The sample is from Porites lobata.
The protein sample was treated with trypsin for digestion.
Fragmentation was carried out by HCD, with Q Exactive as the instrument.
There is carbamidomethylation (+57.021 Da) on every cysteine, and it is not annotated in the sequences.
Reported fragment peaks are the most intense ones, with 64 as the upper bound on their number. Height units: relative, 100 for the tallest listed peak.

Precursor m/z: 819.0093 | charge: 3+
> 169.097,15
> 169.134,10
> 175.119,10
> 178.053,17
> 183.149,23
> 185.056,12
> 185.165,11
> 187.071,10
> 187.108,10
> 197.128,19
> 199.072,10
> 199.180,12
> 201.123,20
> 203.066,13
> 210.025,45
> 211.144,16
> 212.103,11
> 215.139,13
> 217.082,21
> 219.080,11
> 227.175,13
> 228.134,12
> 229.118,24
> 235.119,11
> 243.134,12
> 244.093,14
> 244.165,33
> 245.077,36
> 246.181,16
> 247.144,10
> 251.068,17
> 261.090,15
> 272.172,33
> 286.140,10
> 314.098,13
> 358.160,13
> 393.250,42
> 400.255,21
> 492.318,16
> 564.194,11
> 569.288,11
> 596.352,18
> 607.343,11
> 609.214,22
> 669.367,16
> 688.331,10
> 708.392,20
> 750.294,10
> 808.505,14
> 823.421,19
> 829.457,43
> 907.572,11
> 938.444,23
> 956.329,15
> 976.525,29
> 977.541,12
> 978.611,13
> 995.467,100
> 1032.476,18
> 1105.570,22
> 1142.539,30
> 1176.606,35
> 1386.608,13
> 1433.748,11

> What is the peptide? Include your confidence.
DSENYSMEIDEFGDDTDVFVK (secure)

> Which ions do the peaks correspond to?
185.06 b2-H2O+
197.13 y3++
203.07 b2+
246.18 y2+
314.10 b3-H2O+
358.16 int(EID)
393.25 y3+
492.32 y4+
607.34 y5+
609.21 b5+
708.39 y6+
823.42 y7+
938.44 y8+
956.33 b8+
995.47 y9+
1142.54 y10+
1386.61 y12+

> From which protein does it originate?
Uncharacterized protein (PLOB_00044706, A0ABN8PKG7), residues 75 to 95.

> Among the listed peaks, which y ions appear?
y2, y3, y4, y5, y6, y7, y8, y9, y10 and y12.

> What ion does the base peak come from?
m/z: 995.467 | Ion: y9+ | Description: the last 9 residues (GDDTDVFVK), charge 1+

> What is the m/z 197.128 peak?
The signal at m/z 197.128 corresponds to y3++, namely the last 3 residues (FVK), charge 2+.